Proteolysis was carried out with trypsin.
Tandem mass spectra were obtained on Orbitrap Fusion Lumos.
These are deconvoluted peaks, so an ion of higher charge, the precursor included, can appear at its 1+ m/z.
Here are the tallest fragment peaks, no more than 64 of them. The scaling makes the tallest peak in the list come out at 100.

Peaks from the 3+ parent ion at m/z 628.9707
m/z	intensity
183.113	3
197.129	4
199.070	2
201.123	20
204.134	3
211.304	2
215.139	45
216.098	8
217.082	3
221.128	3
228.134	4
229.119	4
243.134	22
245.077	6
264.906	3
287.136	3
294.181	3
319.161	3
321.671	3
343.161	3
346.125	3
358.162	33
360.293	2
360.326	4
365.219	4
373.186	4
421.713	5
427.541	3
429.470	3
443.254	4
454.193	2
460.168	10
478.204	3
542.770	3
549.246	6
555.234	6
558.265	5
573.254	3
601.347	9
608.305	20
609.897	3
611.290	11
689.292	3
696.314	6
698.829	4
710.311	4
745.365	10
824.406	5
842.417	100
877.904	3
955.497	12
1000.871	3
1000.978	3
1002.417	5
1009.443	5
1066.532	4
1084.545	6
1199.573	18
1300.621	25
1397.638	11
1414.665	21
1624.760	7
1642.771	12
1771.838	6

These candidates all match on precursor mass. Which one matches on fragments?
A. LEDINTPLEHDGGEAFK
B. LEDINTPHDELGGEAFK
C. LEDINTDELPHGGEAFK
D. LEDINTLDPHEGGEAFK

The answer is C.

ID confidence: 0.99
Fragment assignments: y8 842.417 | a2 215.139 | b3 358.162 | y12 1300.621 | b2 243.134 | y13 1414.665 | int(DI-CO) 201.123 | y6 608.305 | y11 1199.573 | y15 1642.771 | y9 955.497 | y13-NH3 1397.638 | int(NTDE) 460.168 | y7 745.365 | int(NT) 216.098 | y15-H2O 1624.760 | int(ED) 245.077 | int(PHGGEA) 549.246 | y10 1084.545 | y8-H2O 824.406 | y8++ 421.713 | y7++ 373.186 | int(DI) 229.119 | y3 365.219 | y10-H2O 1066.532 | int(IN) 228.134 | y13-H2O++ 698.829 | y3++ 183.113 | y2 294.181 | int(TDE) 346.125 | int(PHGGE) 478.204 | y10++ 542.770 | int(DIN) 343.161 | y16-NH3++ 877.904 | int(TD) 217.082 | int(TD-H2O) 199.070